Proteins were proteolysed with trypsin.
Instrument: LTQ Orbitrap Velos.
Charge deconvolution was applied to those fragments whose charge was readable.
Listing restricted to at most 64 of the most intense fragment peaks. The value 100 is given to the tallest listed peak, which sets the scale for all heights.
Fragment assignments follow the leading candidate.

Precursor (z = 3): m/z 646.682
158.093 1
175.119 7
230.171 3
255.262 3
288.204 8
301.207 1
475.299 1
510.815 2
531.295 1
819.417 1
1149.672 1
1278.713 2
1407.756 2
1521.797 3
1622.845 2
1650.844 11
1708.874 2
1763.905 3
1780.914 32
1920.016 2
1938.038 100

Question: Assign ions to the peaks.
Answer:
  175.119 y1
  288.204 y2
  531.295 y4
  819.417 y11 2+
  301.207 b1
  475.299 b4 2+
  510.815 b5 2+
  1149.672 b6
  1278.713 b7
  1407.756 b8
  1521.797 b9
  1650.844 b10
  158.093 y1-NH3
  1622.845 a10
  1938.038 prec
  230.171 intact tag

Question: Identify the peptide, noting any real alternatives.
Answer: [TMT6plex]-AYK[TMT6plex]QAEEENELR
Confidence: confident

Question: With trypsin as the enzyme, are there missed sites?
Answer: It contains 1, located after K3.

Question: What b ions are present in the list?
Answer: b1, b4, b5, b6, b7, b8, b9 and b10.

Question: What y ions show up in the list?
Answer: y1, y2, y4 and y11.